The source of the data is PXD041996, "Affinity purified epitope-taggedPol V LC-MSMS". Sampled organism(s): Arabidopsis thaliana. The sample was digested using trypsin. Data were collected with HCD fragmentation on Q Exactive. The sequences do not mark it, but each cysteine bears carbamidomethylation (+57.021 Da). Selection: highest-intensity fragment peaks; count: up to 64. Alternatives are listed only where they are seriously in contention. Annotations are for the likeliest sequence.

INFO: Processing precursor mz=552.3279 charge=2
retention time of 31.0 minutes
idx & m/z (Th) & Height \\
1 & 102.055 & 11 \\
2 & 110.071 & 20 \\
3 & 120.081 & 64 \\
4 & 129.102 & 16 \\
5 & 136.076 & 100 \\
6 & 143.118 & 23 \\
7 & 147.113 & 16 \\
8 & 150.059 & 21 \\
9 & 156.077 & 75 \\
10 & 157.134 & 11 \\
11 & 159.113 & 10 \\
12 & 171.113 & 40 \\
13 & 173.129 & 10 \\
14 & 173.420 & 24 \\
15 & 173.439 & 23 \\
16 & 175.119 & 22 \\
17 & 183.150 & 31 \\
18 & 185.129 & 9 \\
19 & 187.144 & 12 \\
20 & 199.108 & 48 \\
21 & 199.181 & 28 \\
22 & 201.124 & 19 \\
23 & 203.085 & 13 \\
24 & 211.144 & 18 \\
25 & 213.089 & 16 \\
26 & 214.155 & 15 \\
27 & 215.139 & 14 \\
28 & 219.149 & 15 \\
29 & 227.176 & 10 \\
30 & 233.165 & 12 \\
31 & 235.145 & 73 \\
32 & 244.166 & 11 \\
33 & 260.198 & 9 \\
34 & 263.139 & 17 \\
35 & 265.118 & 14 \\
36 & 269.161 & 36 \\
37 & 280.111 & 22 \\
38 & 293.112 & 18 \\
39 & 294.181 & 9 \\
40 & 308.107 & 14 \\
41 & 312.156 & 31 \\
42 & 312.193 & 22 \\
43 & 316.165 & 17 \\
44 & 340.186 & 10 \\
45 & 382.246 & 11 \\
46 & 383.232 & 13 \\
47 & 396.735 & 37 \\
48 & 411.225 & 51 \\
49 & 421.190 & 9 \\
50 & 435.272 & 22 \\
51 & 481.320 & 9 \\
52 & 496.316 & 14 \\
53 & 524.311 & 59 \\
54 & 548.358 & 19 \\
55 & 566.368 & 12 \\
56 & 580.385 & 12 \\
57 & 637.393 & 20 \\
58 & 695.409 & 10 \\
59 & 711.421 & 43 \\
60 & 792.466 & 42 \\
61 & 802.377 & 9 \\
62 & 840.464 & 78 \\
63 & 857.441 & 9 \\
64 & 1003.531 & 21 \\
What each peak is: 156.077 (y1), 269.161 (y2), 382.246 (y3), 481.320 (y4), 580.385 (y5), 695.409 (y6), 792.466 (y7), 396.735 (y7^2+), 199.108 (b2), 312.193 (b3), 294.181 (b3-18), 171.113 (a2), 312.156 (int. PDV), 411.225 (int. PDVV), 524.311 (int. PDVVI), 637.393 (int. PDVVII), 110.071 (Imm-H)
Match: TPLPDVVIIH
Confidence in the match: confident
Alternative assignments: none
PTMs: none; Matched intensity: 34%; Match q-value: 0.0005; Neutral mass: 1102.641 Da; Termini: one end was not made by the enzyme; Order not shown by the fragments: T1-P2